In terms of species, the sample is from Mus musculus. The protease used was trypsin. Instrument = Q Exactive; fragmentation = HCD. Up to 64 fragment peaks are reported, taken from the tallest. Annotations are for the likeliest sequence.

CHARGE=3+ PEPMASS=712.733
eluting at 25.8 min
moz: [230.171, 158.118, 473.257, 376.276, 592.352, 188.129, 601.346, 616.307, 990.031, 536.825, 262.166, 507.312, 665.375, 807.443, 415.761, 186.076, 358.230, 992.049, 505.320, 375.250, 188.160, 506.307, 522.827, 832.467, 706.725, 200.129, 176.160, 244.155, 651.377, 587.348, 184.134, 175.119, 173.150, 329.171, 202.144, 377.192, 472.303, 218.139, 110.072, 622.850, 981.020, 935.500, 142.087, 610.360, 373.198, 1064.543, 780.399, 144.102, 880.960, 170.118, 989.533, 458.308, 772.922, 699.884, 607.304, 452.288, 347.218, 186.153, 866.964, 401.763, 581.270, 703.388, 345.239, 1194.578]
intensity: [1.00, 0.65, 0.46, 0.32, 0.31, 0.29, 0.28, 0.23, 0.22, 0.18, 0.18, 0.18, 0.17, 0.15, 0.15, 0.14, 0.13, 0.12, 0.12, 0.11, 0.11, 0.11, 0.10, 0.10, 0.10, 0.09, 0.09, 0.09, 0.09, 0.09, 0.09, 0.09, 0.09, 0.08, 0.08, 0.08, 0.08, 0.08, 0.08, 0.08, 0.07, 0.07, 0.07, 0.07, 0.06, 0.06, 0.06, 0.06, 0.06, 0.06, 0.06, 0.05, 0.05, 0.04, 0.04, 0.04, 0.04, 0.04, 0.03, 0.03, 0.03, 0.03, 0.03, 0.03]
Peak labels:
230.171  whole tag
473.257  b2
376.276  y1
592.352  y3
601.346  b6^2
536.825  b5^2
665.375  b7^2
807.443  y5
415.761  b3^2
358.230  b1
505.320  y2
832.467  y10^2
706.725  parent-18^3
244.155  y2-18^2
472.303  b4^2
935.500  y6
1064.543  y7
880.960  b11^2
772.922  b9^2
699.884  b8-18^2
703.388  y4-17
Peptide: [TMT6plex]-QDK[TMT6plex]IEEQSQSEK[TMT6plex]
ID confidence: 0.99
Formula: C82[13C]12H157N20[15N]3O32; Calculated mass: 2135.1679 Da; Cleavages seen: 10 of 11; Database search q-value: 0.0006; Protein: Ceramide transfer protein (Cert1, Q9EQG9); Residues: 333-344; Species: Mus musculus; Precursor neutral mass: 2135.177 Da; Stretches of unproven order: S8-Q9